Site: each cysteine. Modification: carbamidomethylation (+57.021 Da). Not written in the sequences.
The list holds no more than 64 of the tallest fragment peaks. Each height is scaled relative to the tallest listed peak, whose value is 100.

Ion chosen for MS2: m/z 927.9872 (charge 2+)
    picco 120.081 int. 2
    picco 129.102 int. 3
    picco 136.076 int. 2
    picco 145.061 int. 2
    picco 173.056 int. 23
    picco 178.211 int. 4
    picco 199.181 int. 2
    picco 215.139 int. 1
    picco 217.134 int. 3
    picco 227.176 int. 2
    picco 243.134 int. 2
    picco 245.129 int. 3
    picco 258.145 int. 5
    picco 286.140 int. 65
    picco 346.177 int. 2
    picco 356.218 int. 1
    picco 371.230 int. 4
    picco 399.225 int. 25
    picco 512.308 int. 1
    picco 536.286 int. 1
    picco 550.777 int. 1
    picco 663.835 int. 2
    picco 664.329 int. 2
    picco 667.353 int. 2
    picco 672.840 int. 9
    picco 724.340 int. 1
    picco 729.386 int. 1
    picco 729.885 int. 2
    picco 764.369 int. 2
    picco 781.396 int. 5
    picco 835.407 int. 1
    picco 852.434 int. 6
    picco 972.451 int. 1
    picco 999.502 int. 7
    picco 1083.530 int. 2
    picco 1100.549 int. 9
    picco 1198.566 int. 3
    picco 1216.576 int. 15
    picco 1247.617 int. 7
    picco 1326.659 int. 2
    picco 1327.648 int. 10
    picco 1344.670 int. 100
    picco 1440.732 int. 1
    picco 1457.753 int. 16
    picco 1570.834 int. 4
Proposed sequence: (+42.01)-EIILPFTFANSYNRK
Confidence: very high, 99%
Runners-up: none in contention
Calculated mass: 1853.9676 Da
Precursor mass error: -4.2 ppm
Residues whose order the peaks leave open: E1-I2, S11-K15
Ion assignments:
    picco 120.081 int. 2 <imm F>
    picco 129.102 int. 3 <y1-H2O+>
    picco 136.076 int. 2 <imm Y>
    picco 145.061 int. 2 <unknown>
    picco 173.056 int. 23 <unknown>
    picco 178.211 int. 4 <unknown>
    picco 199.181 int. 2 <int II-CO>
    picco 215.139 int. 1 <unknown>
    picco 217.134 int. 3 <int PF-CO>
    picco 227.176 int. 2 <int II>
    picco 243.134 int. 2 <unknown>
    picco 245.129 int. 3 <int PF>
    picco 258.145 int. 5 <unknown>
    picco 286.140 int. 65 <unknown>
    picco 346.177 int. 2 <int PFT>
    picco 356.218 int. 1 <unknown>
    picco 371.230 int. 4 <unknown>
    picco 399.225 int. 25 <unknown>
    picco 512.308 int. 1 <unknown>
    picco 536.286 int. 1 <unknown>
    picco 550.777 int. 1 <y9++>
    picco 663.835 int. 2 <y11-H2O++>
    picco 664.329 int. 2 <y11-NH3++>
    picco 667.353 int. 2 <y5+>
    picco 672.840 int. 9 <y11++>
    picco 724.340 int. 1 <unknown>
    picco 729.386 int. 1 <y12++>
    picco 729.885 int. 2 <unknown>
    picco 764.369 int. 2 <y6-NH3+>
    picco 781.396 int. 5 <y6+>
    picco 835.407 int. 1 <y7-NH3+>
    picco 852.434 int. 6 <y7+>
    picco 972.451 int. 1 <unknown>
    picco 999.502 int. 7 <y8+>
    picco 1083.530 int. 2 <y9-NH3+>
    picco 1100.549 int. 9 <y9+>
    picco 1198.566 int. 3 <unknown>
    picco 1216.576 int. 15 <unknown>
    picco 1247.617 int. 7 <y10+>
    picco 1326.659 int. 2 <y11-H2O+>
    picco 1327.648 int. 10 <y11-NH3+>
    picco 1344.670 int. 100 <y11+>
    picco 1440.732 int. 1 <y12-NH3+>
    picco 1457.753 int. 16 <y12+>
    picco 1570.834 int. 4 <y13+>

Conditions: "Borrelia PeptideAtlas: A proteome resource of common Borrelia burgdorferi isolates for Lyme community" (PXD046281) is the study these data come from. The sample was prepared from Borreliella burgdorferi. Conditions of this sample: run type: fraction series; strain: B31-5A4; extract: total proteome, high pH reversed-phase fractionation; fraction: fraction 2.